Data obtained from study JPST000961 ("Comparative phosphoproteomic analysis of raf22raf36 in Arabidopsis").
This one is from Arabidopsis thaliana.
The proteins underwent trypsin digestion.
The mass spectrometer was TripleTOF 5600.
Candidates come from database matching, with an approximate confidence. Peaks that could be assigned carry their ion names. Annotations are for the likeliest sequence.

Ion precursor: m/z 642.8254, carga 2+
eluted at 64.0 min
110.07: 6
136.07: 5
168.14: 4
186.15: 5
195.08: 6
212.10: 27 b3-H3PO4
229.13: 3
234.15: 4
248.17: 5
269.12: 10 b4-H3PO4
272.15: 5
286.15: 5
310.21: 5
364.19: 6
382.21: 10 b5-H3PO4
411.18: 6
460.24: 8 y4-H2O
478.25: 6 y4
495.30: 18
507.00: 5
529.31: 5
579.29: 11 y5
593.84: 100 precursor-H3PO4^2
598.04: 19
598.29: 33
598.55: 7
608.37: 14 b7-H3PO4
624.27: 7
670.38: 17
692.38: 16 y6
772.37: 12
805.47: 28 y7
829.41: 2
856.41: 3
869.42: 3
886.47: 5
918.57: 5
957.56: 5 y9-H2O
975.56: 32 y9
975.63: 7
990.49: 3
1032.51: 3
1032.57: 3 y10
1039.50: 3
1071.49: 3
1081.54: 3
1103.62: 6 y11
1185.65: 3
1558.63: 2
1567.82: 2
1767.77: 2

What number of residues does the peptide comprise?
A total of 12 residues.

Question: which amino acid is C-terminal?
It is lysine (K).

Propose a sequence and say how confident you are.
T(+79.97)AGGLLLTETTK
Confidence: high, 99%